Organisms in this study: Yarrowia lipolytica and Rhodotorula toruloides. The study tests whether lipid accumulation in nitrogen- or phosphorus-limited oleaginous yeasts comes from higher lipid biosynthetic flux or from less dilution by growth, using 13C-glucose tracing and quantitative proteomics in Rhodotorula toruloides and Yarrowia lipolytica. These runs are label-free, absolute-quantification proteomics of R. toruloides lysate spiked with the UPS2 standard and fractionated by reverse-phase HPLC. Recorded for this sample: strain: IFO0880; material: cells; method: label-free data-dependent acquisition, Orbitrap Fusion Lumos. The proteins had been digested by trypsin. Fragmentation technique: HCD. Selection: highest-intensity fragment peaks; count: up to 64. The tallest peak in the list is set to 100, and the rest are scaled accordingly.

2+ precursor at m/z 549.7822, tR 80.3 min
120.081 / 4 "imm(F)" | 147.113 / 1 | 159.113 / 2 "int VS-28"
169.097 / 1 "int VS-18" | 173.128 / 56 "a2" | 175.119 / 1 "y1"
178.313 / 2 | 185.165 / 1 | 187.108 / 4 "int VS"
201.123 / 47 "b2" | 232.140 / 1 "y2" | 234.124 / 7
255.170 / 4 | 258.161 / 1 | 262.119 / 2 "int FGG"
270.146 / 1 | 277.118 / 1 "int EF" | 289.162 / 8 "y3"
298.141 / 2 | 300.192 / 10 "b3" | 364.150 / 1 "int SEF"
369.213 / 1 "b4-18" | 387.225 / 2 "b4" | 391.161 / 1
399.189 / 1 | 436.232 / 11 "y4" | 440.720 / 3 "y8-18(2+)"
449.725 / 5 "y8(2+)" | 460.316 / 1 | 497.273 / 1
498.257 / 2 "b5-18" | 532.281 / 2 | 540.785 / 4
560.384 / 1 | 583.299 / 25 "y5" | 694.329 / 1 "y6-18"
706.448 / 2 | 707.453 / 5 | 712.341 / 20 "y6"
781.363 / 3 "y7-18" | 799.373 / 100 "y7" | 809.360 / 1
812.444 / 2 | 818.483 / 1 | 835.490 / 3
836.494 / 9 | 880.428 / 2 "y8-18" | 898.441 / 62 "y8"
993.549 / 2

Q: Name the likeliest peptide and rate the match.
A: SLVSEFFGGR
P(correct): 99%
Competing matches: none found